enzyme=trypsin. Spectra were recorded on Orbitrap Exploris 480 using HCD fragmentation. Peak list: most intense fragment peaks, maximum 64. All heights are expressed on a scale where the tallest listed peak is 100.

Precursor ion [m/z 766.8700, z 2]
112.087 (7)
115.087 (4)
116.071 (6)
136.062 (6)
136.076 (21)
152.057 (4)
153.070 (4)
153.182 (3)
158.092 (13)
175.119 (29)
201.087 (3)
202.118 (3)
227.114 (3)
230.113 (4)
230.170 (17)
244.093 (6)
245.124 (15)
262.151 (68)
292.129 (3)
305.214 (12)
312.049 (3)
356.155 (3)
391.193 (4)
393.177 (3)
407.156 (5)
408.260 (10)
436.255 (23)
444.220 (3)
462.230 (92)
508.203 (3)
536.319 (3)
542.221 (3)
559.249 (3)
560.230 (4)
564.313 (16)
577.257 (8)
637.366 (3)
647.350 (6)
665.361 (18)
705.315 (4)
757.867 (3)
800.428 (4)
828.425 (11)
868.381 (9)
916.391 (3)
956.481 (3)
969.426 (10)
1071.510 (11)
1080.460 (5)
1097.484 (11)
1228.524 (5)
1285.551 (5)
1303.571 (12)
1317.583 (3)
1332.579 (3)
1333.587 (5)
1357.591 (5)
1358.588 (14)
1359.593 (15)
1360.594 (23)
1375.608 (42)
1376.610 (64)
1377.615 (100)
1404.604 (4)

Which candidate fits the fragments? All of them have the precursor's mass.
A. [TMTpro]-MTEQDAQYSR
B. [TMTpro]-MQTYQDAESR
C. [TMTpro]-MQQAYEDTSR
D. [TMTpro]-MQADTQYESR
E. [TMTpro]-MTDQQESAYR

Answer: B, [TMTpro]-MQTYQDAESR. Series b and y, matched ions: 4 for A, 15 for B, 6 for C, 7 for D and 3 for E.

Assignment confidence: secure
Ion assignments:
y4+: 462.230
y2+: 262.151
y1+: 175.119
b1+: 436.255
imm(Y): 136.076
b3+: 665.361
b2+: 564.313
y2-NH3+: 245.124
y1-NH3+: 158.092
tag ion: 305.214
b6+: 1071.510
b4+: 828.425
y9+: 1097.484
y8+: 969.426
a1+: 408.260
y7+: 868.381
y5+: 577.257
imm(R-NH3): 112.087
int(QD): 244.093
b3-H2O+: 647.350
y9-NH3+: 1080.460
int(YQD): 407.156
y5-NH3+: 560.230
y6+: 705.315
y3+: 391.193
a4+: 800.428
int(QT): 230.113
int(QTY): 393.177
int(YQ): 292.129
int(QT-CO): 202.118
a2+: 536.319
b5+: 956.481
int(TYQD): 508.203
a3+: 637.366
y5-H2O+: 559.249
precursor-H2O++: 757.867
int(AE): 201.087
y4-H2O+: 444.220